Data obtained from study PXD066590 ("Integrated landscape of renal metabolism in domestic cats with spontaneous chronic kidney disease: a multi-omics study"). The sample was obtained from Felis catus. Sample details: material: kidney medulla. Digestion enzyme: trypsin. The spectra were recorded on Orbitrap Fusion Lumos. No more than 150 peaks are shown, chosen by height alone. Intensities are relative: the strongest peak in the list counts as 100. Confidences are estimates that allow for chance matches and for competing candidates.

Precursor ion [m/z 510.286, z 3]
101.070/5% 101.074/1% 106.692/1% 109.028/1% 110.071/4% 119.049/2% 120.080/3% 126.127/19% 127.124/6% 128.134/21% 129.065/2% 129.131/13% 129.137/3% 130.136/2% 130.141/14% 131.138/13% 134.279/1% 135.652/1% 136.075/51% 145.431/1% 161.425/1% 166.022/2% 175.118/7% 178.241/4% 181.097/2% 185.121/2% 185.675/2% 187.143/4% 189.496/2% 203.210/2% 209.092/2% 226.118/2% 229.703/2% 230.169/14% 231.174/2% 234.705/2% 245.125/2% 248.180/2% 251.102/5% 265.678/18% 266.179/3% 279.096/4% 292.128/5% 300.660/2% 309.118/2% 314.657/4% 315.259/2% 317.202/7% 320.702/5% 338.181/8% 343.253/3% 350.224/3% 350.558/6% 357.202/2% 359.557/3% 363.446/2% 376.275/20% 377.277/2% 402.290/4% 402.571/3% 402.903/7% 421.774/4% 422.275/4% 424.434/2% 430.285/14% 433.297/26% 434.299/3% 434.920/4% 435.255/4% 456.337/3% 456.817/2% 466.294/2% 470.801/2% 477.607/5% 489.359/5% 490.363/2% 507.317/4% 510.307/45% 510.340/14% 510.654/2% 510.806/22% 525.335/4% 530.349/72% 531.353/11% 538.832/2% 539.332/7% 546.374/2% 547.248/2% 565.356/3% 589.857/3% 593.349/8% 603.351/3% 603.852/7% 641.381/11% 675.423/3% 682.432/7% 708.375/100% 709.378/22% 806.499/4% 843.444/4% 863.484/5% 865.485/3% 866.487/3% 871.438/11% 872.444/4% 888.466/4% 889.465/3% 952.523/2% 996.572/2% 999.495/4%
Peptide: (+229.16)-SIYDYQPGK(+229.16) 99%
Modified residues: a TMT 6/10/11-plex tag on the N-terminus and a TMT 6/10/11-plex tag on K9
Bonds covered: 8 of 8
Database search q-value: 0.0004
From protein: Sorbin and SH3 domain containing 1 (SORBS1, A0ABI7WUS8)
Location: 710-718
Measured neutral mass: 1527.836 Da
Ion assignments: 376.275 (y1) | 433.297 (y2) | 530.349 (y3) | 265.678 (y3 2+) | 317.202 (b1) | 430.285 (b2) | 593.349 (b3) | 708.375 (b4) | 871.438 (b5) | 999.495 (b6) | 641.381 (y4-NH3) | 402.290 (a2) | 565.356 (a3) | 843.444 (a5) | 226.118 (int QP) | 251.102 (int YD-CO) | 279.096 (int YD) | 292.128 (int YQ) | 101.070 (Q immonium) | 136.075 (Y immonium) | 230.169 (cleaved tag) | 126.127 (reporter ion) | 127.124 (reporter ion) | 128.134 (reporter ion) | 129.131 (reporter ion) | 129.137 (reporter ion) | 130.136 (reporter ion) | 130.141 (reporter ion) | 131.138 (reporter ion) | 231.174 (cleaved tag isotope) | 266.179 (y3 2+ isotope) | 377.277 (y1 isotope) | 434.299 (y2 isotope) | 531.353 (y3 isotope) | 709.378 (b4 isotope) | 872.444 (b5 isotope)